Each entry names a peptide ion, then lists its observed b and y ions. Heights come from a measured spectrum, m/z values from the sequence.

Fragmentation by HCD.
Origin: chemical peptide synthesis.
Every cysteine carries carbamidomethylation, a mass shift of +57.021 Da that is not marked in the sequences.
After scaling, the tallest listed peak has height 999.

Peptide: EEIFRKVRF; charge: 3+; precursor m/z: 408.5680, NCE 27
166.086 : 6 [y1];
211.132 : 4 [y3 2+];
259.092 : 27 [b2];
275.179 : 6 [y4 2+];
322.187 : 21 [y2];
353.230 : 367 [y5 2+];
372.177 : 1 [b3];
421.256 : 55 [y3];
426.764 : 999 [y6 2+];
483.306 : 676 [y7 2+];
529.809 : 56 [b8 2+];
547.827 : 155 [y8 2+];
549.351 : 38 [y4];
675.346 : 1 [b5]

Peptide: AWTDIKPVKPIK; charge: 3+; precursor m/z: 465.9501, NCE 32
147.113 : 255 [y1];
179.128 : 7 [y3 2+];
258.124 : 649 [b2];
260.197 : 55 [y2];
341.237 : 175 [y6 2+];
357.250 : 704 [y3];
359.171 : 26 [b3];
405.284 : 175 [y7 2+];
461.826 : 205 [y8 2+];
474.198 : 24 [b4];
485.345 : 139 [y4];
519.340 : 127 [y9 2+];
568.827 : 4 [b10 2+];
569.863 : 788 [y10 2+];
584.413 : 41 [y5];
662.903 : 118 [y11 2+];
681.466 : 999 [y6];
809.561 : 165 [y7];
812.430 : 2 [b7];
922.645 : 40 [y8];
1037.672 : 25 [y9];
1138.719 : 11 [y10]

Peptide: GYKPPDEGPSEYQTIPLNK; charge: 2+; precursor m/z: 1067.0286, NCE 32
147.113 : 21 [y1];
221.092 : 6 [b2];
261.156 : 245 [y2];
349.187 : 16 [b3];
374.240 : 36 [y3];
446.240 : 64 [b4];
471.293 : 999 [y4];
584.377 : 39 [y5];
658.320 : 25 [b6];
685.424 : 25 [y6];
775.344 : 8 [b14 2+];
787.362 : 33 [b7];
813.483 : 15 [y7];
844.412 : 41 [y15 2+];
892.939 : 665 [y16 2+];
956.986 : 48 [y17 2+];
976.546 : 26 [y8];
1157.511 : 29 [b11];
1289.674 : 21 [y11];
1320.574 : 12 [b12];
1346.695 : 45 [y12];
1448.633 : 15 [b13];
1475.738 : 18 [y13];
1549.681 : 28 [b14];
1590.765 : 15 [y14];
1662.765 : 117 [b15];
1687.817 : 39 [y15];
1784.870 : 83 [y16];
1872.901 : 8 [b17]

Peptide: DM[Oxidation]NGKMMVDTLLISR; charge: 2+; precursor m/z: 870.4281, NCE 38
175.119 : 444 [y1];
262.151 : 113 [y2];
263.070 : 214 [b2];
375.235 : 173 [y3];
434.134 : 66 [b4];
488.319 : 126 [y4];
601.403 : 85 [y5];
702.451 : 629 [y6];
817.478 : 385 [y7];
916.546 : 421 [y8];
1047.587 : 777 [y9];
1178.627 : 999 [y10];
1306.722 : 169 [y11];
1363.744 : 87 [y12]

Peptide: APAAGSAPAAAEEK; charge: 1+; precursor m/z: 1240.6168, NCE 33
147.113 : 12 [y1];
169.097 : 100 [b2];
240.134 : 272 [b3];
276.155 : 52 [y2];
311.171 : 196 [b4];
368.193 : 53 [b5];
405.198 : 54 [y3];
455.225 : 172 [b6];
476.235 : 113 [y4];
526.262 : 206 [b7];
547.272 : 156 [y5];
618.309 : 35 [y6];
623.315 : 50 [b8];
694.352 : 93 [b9];
715.362 : 999 [y7];
765.389 : 80 [b10];
786.399 : 156 [y8];
836.426 : 39 [b11];
873.431 : 55 [y9];
930.453 : 112 [y10];
965.469 : 42 [b12];
1001.490 : 89 [y11];
1072.527 : 34 [y12];
1094.511 : 29 [b13];
1169.580 : 58 [y13]

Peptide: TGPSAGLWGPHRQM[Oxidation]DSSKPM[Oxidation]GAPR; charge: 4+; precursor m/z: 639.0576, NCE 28
159.076 : 176 [b2];
175.119 : 6 [y1];
256.129 : 80 [b3];
272.172 : 6 [y2];
322.663 : 183 [y6 2+];
343.161 : 64 [b4];
400.230 : 25 [y4];
414.198 : 151 [b5];
471.220 : 28 [b6];
473.742 : 123 [y9 2+];
498.238 : 58 [y13 3+];
498.242 : 58 [b14 3+];
531.256 : 13 [y10 2+];
531.262 : 13 [b11 2+];
543.924 : 19 [y14 3+];
547.266 : 11 [y5];
576.275 : 211 [y15 3+];
584.304 : 207 [b7];
595.282 : 824 [y16 3+];
604.774 : 18 [y11 2+];
637.304 : 10 [b18 3+];
644.318 : 119 [y6];
657.309 : 740 [y17 3+];
668.803 : 17 [y12 2+];
695.004 : 180 [y18 3+];
714.011 : 999 [y19 3+];
737.690 : 384 [y20 3+];
746.853 : 16 [y13 2+];
746.859 : 16 [b14 2+];
761.353 : 33 [b22 3+];
766.700 : 328 [y21 3+];
770.383 : 66 [b8];
793.704 : 14 [b23 3+];
799.051 : 238 [y22 3+];
804.373 : 16 [b15 2+];
818.058 : 68 [y23 3+];
827.405 : 16 [b9];
863.909 : 23 [y15 2+];
892.420 : 30 [y16 2+];
955.452 : 21 [b18 2+];
985.460 : 19 [y17 2+];
1061.504 : 9 [y10];
1061.516 : 9 [b11]

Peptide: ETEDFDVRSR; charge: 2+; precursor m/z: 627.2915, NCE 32
175.119 : 129 [y1];
231.098 : 105 [b2];
262.151 : 110 [y2];
316.677 : 42 [y5 2+];
360.140 : 15 [b3];
390.212 : 999 [y6 2+];
418.252 : 28 [y3];
447.725 : 299 [y7 2+];
475.167 : 43 [b4];
512.246 : 119 [y8 2+];
517.320 : 325 [y4];
562.770 : 420 [y9 2+];
632.347 : 70 [y5];
737.262 : 52 [b6];
779.416 : 61 [y6];
894.443 : 60 [y7];
992.432 : 47 [b8];
1023.485 : 46 [y8];
1079.464 : 59 [b9]

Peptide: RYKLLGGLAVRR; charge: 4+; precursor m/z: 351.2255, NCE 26
175.119 : 110 [y1];
281.179 : 195 [b4 2+];
281.184 : 195 [y8 3+];
307.708 : 9 [y5 2+];
320.172 : 64 [b2];
336.219 : 62 [y6 2+];
337.721 : 49 [b5 2+];
364.730 : 999 [y7 2+];
409.928 : 10 [b11 3+];
415.931 : 8 [y11 3+];
421.272 : 757 [y8 2+];
448.267 : 290 [b3];
477.814 : 123 [y9 2+];
501.326 : 14 [y4];
561.351 : 107 [b4];
728.453 : 11 [y7]

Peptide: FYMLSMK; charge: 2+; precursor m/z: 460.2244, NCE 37
147.113 : 663 [y1];
278.153 : 544 [y2];
311.139 : 199 [b2];
365.185 : 999 [y3];
442.180 : 11 [b3];
478.269 : 465 [y4];
609.310 : 667 [y5];
772.373 : 259 [y6]